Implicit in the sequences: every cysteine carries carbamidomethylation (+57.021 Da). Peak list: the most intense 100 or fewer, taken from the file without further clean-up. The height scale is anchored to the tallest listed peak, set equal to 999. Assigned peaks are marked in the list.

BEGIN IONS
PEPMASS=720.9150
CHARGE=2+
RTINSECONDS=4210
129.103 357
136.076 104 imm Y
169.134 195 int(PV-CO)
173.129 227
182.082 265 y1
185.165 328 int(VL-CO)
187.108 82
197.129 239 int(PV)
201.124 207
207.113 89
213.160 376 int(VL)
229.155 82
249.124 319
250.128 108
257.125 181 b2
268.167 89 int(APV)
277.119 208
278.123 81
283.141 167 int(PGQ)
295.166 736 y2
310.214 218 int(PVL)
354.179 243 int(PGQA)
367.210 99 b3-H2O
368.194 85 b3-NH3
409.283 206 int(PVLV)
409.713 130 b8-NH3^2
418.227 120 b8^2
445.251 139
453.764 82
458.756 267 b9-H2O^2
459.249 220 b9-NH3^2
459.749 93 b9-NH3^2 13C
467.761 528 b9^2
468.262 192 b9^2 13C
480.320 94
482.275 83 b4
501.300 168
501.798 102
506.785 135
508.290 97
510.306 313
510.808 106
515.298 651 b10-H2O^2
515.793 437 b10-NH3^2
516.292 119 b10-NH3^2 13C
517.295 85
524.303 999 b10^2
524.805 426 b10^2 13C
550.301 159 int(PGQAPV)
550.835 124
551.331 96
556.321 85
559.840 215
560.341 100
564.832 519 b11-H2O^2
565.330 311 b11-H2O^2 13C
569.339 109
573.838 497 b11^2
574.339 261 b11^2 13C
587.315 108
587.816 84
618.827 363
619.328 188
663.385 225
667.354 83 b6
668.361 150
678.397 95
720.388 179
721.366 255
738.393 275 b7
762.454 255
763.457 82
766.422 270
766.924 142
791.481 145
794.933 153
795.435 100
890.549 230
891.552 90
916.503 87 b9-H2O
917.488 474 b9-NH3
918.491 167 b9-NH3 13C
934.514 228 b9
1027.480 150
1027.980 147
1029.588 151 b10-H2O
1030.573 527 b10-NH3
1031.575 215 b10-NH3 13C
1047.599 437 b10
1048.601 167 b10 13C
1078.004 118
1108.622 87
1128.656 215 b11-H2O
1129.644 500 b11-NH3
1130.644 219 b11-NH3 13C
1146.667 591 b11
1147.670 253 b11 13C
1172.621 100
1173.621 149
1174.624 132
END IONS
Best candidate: QQKPGQAPVLVIY, 99%
PTMs: none | Elemental formula: C67H109N17O18 | Precursor mass error: +1.2 ppm | Matched intensity: 64% | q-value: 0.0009 | Neutral mass: 1439.815 Da

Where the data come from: The sample analysed here came from Homo sapiens. Conditions of this sample: method: Orbitrap Fusion Lumos, chymotrypsin digest, EThcD. Proteolytic enzyme: chymotrypsin. Ion dissociation was performed by HCD.